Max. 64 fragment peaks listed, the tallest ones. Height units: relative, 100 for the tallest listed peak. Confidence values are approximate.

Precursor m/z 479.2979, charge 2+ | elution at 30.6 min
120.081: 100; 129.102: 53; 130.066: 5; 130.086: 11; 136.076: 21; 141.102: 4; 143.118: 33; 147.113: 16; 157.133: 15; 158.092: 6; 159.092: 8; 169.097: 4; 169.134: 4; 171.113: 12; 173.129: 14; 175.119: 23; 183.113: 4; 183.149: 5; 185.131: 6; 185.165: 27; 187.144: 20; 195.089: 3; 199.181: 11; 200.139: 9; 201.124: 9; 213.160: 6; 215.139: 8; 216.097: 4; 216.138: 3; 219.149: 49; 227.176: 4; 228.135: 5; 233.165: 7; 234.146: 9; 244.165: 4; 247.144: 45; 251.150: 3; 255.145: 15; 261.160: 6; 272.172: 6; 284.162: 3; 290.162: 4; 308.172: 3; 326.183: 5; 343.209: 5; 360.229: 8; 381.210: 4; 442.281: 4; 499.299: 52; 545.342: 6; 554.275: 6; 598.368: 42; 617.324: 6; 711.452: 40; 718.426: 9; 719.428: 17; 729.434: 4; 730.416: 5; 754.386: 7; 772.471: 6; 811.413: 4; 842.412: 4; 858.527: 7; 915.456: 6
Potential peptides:
#1 VFLVGVAPR (99%)
Elemental formula: C46H76N12O10 | Calculated monoisotopic mass: 956.5807 Da | Mass error: +0.5 ppm | Share of listed intensity explained: 60% | Bonds covered: 8 of 8 | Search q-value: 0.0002 | Source protein: Hexosyltransferase (B3GNT3, A0A8V1ACG2) | Species: Gallus gallus | Residues the ladder does not order: none
Matched peaks: immonium F 120.081, y5 499.299, a2 219.149, b2 247.144, y6 598.368, y7 711.452, VA-CO internal 143.118, LV-CO internal 185.165, y1 175.119, y2-NH3 255.145, VA internal 171.113, b3 360.229, FL-CO internal 233.165, y8 858.527, LV internal 213.160, FL internal 261.160, y2 272.172, y1-NH3 158.092, y3 343.209, GVA internal 228.135, y3-NH3 326.183, AP internal 169.097, AP-CO internal 141.102, y4 442.281

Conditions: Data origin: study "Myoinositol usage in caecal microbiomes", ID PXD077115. Organism of origin: Gallus gallus. Sample conditions: material: enrichment culture cell pellet from caecal digesta; treatment: 13C-labelled myo-inositol, 1 mM; dose: 1 mM; time: 8 hour incubation; medium: anaerobic minimal medium, 39 °C. Protease: trypsin. Data were collected with HCD fragmentation on Q Exactive HF.